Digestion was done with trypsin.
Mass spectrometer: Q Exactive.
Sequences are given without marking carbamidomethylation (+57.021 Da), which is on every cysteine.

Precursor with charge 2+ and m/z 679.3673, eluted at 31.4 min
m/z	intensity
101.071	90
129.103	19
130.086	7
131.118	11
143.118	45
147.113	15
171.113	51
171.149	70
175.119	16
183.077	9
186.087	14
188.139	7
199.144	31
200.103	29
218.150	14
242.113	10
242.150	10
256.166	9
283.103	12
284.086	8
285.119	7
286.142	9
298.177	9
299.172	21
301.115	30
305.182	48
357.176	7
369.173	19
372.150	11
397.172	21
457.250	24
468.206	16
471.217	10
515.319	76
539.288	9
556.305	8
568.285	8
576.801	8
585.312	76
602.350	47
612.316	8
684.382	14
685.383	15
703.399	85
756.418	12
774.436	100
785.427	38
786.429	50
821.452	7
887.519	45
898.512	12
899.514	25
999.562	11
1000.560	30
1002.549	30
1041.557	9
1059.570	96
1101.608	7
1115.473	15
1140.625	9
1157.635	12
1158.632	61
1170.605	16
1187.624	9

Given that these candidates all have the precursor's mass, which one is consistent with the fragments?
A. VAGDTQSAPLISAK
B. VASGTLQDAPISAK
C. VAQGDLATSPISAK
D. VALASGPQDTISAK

C fits best. Count of matched b and y ions: 5 for A, 6 for B, 14 for C and 5 for D.

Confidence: almost certain
Fragment ions: 147.11 y1, 218.15 y2, 305.18 y3, 515.32 y5, 602.35 y6, 703.40 y7, 774.44 y8, 887.52 y9, 1002.55 y10, 1059.57 y11, 1187.62 y12, 171.11 b2, 299.17 b3, 471.22 b5, 129.10 y1-H2O, 130.09 y1-NH3, 685.38 y7-H2O, 756.42 y8-H2O, 1041.56 y11-H2O, 1170.61 y12-NH3, 585.31 y12-H2O²⁺, 143.12 a2, 186.09 QG internal, 200.10 AQ internal, 286.14 GDL internal, 298.18 SPI internal, 301.12 QGD internal, 357.18 GDLA internal, 372.15 AQGD internal, 101.07 immonium Q